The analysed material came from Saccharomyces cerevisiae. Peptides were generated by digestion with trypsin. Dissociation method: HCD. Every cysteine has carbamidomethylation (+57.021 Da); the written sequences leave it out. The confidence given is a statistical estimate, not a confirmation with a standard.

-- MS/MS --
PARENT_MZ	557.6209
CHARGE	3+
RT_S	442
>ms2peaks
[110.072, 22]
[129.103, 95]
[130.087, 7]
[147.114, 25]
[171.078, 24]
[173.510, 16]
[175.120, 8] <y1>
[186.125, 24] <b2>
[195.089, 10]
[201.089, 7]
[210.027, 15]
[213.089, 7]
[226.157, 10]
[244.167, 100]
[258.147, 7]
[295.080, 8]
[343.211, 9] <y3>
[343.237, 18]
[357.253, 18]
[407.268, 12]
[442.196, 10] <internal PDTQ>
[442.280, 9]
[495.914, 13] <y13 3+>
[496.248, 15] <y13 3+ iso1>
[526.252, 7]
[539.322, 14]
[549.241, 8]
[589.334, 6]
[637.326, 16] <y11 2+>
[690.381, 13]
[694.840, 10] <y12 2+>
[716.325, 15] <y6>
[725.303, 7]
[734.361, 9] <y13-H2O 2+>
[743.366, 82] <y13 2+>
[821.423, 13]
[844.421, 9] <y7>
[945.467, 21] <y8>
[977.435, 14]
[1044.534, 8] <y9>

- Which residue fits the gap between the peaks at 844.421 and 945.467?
  Peak-to-peak difference 101.046; matches threonine (T), residue mass 101.048.

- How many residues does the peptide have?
  Length: 15 residues.

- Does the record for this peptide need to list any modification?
  No reportable modification.

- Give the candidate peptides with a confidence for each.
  {"GKPDTQVTKDEEPAR": "99%"}